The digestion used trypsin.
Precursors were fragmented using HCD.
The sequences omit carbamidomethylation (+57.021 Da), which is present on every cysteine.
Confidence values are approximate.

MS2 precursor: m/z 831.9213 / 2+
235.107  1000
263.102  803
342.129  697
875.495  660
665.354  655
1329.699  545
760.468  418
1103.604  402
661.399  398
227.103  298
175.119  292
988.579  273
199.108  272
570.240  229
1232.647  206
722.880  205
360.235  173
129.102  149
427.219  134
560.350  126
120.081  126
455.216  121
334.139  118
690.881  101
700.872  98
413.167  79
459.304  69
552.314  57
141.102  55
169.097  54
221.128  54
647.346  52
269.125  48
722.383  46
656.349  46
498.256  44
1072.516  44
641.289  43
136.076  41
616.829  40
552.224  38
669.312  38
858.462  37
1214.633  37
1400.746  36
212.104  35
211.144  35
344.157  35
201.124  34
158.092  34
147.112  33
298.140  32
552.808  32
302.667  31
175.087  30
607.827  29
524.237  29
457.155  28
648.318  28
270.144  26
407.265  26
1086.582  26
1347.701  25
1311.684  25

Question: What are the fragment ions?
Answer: a2 at 235.11 | b2 at 263.10 | int. PED at 342.13 | y8 at 875.50 | y12²⁺ at 665.35 | y12 at 1329.70 | y7 at 760.47 | y10 at 1103.60 | y6 at 661.40 | int. PE at 227.10 | y1 at 175.12 | y9 at 988.58 | int. PE-CO at 199.11 | int. PEDID at 570.24 | y11 at 1232.65 | y3 at 360.24 | y5 at 560.35 | imm F at 120.08 | int. PEDI at 455.22 | b3 at 334.14 | y13²⁺ at 700.87 | int. APED at 413.17 | y4 at 459.30 | int. AP-CO at 141.10 | int. AP at 169.10 | y12-H2O²⁺ at 656.35 | y11²⁺ at 616.83 | int. PEDIDV at 669.31 | y8-NH3 at 858.46 | y11-H2O at 1214.63 | y13 at 1400.75 | int. VT at 201.12 | y1-NH3 at 158.09 | int. APE at 298.14 | y11-H2O²⁺ at 607.83 | y10-NH3 at 1086.58 | y12-H2O at 1311.68

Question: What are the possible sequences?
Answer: DFAPEDIDVTTVGKR (very strong, 99%)